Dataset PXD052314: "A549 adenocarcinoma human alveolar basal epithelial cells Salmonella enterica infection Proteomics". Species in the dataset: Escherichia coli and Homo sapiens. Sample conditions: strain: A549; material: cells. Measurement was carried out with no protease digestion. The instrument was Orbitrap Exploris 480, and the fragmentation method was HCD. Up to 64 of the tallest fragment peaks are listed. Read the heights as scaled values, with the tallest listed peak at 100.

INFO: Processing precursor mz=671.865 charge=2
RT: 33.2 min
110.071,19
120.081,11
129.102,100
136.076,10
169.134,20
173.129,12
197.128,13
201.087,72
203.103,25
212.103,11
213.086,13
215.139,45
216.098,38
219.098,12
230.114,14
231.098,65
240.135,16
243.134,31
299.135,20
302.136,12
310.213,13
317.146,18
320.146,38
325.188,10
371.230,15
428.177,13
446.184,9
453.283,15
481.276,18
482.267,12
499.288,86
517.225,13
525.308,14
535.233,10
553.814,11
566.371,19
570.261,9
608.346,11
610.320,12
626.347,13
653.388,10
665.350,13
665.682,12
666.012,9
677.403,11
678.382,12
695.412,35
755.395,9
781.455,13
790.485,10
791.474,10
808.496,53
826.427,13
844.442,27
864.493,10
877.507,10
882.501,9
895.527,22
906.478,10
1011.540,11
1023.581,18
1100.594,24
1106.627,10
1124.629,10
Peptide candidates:
1. LEKQPVLSQTEA 0.99
Formula: C58H99N15O21 | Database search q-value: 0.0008 | From protein: Proteasome subunit beta type-4 (PSMB4, P28070) | Position in protein: 199-210 | Species: Homo sapiens | Order not shown by the fragments: L1-E2, P5-V6, E11-A12
Peaks accounted for: 219.098 (y2); 320.146 (y3); 535.233 (y5); 844.442 (y8); 1100.594 (y10); 243.134 (b2); 371.230 (b3); 499.288 (b4); 695.412 (b6); 808.496 (b7); 895.527 (b8); 1023.581 (b9); 1124.629 (b10); 201.087 (y2-H2O); 302.136 (y3-H2O); 517.225 (y5-H2O); 826.427 (y8-H2O); 481.276 (b4-H2O); 482.267 (b4-NH3); 677.403 (b6-H2O); 678.382 (b6-NH3); 790.485 (b7-H2O); 791.474 (b7-NH3); 877.507 (b8-H2O); 1106.627 (b10-H2O); 553.814 (b10-H2O(2+)); 215.139 (a2); 169.134 (internal PV-CO); 197.128 (internal PV); 203.103 (internal TE-CO); 212.103 (internal QT-H2O); 213.086 (internal TE-H2O); 216.098 (internal SQ); 230.114 (internal QT); 231.098 (internal TE); 299.135 (internal SQT-H2O); 310.213 (internal PVL); 317.146 (internal SQT); 325.188 (internal QPV); 453.283 (internal KQPV); 626.347 (internal PVLSQT)